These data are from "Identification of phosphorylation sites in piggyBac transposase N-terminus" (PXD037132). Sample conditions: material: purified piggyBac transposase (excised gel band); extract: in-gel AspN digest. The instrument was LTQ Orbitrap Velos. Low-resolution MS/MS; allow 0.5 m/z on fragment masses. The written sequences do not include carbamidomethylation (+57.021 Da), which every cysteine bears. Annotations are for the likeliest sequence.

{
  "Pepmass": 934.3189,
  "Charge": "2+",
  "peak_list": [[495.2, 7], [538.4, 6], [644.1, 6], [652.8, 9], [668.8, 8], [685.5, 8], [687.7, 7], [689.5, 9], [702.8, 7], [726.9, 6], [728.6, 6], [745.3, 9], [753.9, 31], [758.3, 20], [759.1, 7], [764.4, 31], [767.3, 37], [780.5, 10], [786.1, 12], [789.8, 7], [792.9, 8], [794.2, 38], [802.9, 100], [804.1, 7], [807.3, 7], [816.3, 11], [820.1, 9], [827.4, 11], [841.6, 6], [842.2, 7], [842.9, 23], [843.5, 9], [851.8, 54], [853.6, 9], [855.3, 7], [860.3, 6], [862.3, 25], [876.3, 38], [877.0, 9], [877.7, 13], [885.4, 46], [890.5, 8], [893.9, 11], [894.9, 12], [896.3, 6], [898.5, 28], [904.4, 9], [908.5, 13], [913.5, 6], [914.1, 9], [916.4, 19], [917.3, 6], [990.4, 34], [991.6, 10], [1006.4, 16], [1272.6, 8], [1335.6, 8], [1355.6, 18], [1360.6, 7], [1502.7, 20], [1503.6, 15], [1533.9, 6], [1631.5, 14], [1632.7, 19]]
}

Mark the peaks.
mz,ion
495.2,y_4
1006.4,y_8
862.3,b_7
990.4,b_8 +Q
816.3,b_13(2+)
851.8,b_14(2+) +A
860.3,y_7-18
1632.7,y_14-98
745.3,b_6-18
764.4,b_7-98
702.8,b_12-98(2+)
767.3,b_13-98(2+)
802.9,b_14-98(2+)
1631.5,y_13 or b_13
885.4,prec-98(2+)

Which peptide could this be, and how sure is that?
HVS[+79.9663]EDDVQS[+79.9663]DTEEAF
Reliability: high
Next best: HVS[+79.9663]EDDVQSDT[+79.9663]EEAF (very low); HS[+79.9663]VEDDVQS[+79.9663]DTEEAF (very low)

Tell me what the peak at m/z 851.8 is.
The signal at m/z 851.8 is annotated b_14(2+): the first 14 residues (HVSEDDVQSDTEEA), charge 2+.

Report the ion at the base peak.
At m/z 802.9: b_14-98(2+), corresponding to the first 14 residues (HVSEDDVQSDTEEA), charge 2+ after loss of phosphoric acid.

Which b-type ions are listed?
b7, b8, b13 and b14.

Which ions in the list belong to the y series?
y4 and y8.